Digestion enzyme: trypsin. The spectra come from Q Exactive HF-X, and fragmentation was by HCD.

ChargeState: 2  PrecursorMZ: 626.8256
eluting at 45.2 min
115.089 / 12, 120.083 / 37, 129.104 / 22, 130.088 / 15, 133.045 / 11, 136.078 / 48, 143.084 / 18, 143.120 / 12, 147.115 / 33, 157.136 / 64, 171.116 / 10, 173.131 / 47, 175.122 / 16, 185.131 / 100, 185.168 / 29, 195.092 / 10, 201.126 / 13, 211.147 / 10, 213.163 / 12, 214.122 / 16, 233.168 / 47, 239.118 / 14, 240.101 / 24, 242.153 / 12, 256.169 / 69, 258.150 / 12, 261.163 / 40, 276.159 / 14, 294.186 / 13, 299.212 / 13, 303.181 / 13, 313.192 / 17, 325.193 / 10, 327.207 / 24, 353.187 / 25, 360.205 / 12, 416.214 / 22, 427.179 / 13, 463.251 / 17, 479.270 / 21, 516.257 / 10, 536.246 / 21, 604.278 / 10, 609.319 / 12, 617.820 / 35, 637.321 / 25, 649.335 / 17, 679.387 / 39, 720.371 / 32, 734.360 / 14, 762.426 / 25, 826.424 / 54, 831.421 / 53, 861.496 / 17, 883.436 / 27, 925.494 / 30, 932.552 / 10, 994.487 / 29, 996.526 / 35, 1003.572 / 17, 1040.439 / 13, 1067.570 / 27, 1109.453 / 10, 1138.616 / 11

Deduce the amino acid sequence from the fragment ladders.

Since the precursor at m/z 626.8256 has charge 2+, its neutral mass is 1251.637 Da.

y ions, from the C-terminus, starting at water plus a proton (19.018):
y1 147.115: +128.097 = K
y2 276.159: +129.044 = E
y4 536.246: +260.087 = possibly E + M (order not shown)
y5 649.335: +113.089 = L/I
y6 720.371: +71.036 = A
y7 883.436: +163.065 = Y
y8 996.526: +113.090 = L/I
Last y ion to MH+: 256.12 = a mass that would fit Q + Q

From these steps alone: (256.12 Da)LYAL(260.087 Da)EK. Mass does not tell L from I, so L stands for either.

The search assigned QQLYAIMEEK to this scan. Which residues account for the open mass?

The gap of 256.12 is QQ, calculated 256.117.
The gap of 260.087 is ME, calculated 260.083.
Total: 1251.617 Da calculated, 1251.637 Da from the precursor.

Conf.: firm
Identified fragments:
129.104  y1-H2O
130.088  y1-NH3
136.078  imm. Y
147.115  y1
239.118  b2-H2O
240.101  b2-NH3
258.150  y2-H2O
276.159  y2
353.187  b3-NH3
516.257  b4-NH3
536.246  y4
617.820  prec-H2O^2
649.335  y5
720.371  y6
831.421  b7-NH3
883.436  y7
996.526  y8